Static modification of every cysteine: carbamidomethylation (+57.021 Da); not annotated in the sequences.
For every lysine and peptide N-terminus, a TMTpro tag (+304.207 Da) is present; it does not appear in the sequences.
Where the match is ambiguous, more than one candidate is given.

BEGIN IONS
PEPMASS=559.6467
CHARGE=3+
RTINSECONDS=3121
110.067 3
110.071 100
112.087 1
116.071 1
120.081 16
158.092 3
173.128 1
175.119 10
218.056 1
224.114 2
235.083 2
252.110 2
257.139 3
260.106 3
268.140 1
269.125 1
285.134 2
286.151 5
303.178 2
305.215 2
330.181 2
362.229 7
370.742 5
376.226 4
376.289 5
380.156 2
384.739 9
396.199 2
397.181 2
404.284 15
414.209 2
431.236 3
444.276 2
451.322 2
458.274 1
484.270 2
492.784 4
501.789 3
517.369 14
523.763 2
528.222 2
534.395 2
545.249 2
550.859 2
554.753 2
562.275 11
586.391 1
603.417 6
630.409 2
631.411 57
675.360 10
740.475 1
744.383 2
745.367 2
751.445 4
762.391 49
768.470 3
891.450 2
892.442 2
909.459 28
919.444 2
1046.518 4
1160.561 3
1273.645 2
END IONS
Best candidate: VLNHFSIMQQR (0.99)
Elemental formula: C68[13C]7H122N20[15N]2O19S; Theoretical neutral mass: 1675.9153 Da; Cleavages seen: 10 of 10; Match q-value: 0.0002; Organism: Homo sapiens; Order not fixed by the main ion series: none
Fragment ions: 110.071 H immonium | 112.087 R-NH3 immonium | 120.081 F immonium | 158.092 y(1)-NH3 | 175.119 y(1) | 224.114 int. NH-CO | 252.110 int. NH | 257.139 int. HF-CO | 260.106 int. MQ | 285.134 int. HF | 286.151 y(2)-NH3 | 303.178 y(2) | 305.215 tag ion | 376.226 b(4)-NH3^2 | 376.289 a(1) | 384.739 b(4)^2 | 404.284 b(1) | 414.209 y(3)-NH3 | 431.236 y(3) | 458.274 b(5)^2 | 492.784 b(6)-H2O^2 | 501.789 b(6)^2 | 517.369 b(2) | 523.763 y(8)^2 | 545.249 y(4)-NH3 | 562.275 y(4) | 603.417 a(3) | 631.411 b(3) | 675.360 y(5) | 740.475 a(4) | 744.383 y(6)-H2O | 745.367 y(6)-NH3 | 751.445 b(4)-NH3 | 762.391 y(6) | 768.470 b(4) | 891.450 y(7)-H2O | 892.442 y(7)-NH3 | 909.459 y(7) | 1046.518 y(8) | 1160.561 y(9) | 1273.645 y(10)

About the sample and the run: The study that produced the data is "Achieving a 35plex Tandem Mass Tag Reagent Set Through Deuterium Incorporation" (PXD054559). The material is from Homo sapiens. Experimental condition: material: cells. Enzyme used for proteolysis: trypsin. Peptide fragmentation: HCD.